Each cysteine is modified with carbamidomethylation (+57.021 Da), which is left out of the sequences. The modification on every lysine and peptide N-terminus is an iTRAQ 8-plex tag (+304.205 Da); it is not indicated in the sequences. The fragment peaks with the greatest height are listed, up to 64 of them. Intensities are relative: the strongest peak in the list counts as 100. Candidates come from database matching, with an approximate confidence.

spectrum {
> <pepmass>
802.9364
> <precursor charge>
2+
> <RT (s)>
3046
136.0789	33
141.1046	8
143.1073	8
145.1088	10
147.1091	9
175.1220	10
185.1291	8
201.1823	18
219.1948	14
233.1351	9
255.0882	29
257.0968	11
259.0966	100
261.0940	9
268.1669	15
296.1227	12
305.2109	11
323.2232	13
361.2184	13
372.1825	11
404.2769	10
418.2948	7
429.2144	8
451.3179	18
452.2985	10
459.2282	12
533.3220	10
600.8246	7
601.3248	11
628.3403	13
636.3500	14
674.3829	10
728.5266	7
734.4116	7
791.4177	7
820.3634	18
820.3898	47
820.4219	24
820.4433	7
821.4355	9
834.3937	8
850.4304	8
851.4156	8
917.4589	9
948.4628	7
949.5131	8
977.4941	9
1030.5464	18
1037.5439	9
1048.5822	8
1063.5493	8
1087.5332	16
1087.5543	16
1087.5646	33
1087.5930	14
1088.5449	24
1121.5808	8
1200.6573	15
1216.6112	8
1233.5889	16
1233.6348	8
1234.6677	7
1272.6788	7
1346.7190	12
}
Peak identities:
  404.2769 b1 +V
  820.3898 b5
  917.4589 b6 +P
  1030.5464 b7 +L
  1087.5543 b8 +G
  1200.6573 b9 +L
  305.2109 tag ion
Suggested sequence: VDDGEPLGLAAIM (90%)
Mods: only the fixed ones | Calculated monoisotopic mass: 1603.8434 Da | Mass error: +9.2 ppm | Cleavages seen: 6 of 12 | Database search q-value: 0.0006 | Order taken from the database: D2-E5, A10-M13

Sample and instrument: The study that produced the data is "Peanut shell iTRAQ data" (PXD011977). Sampled organism(s): Arachis hypogaea. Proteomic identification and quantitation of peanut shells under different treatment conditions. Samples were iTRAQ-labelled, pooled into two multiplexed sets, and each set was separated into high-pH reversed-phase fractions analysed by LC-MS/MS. Sample conditions: run type: fraction series; material: shell; extract: high-pH reversed-phase peptide fraction; itraq channels: mixed treatment conditions. Proteins were cut into peptides with trypsin. The spectra were recorded on TripleTOF 5600.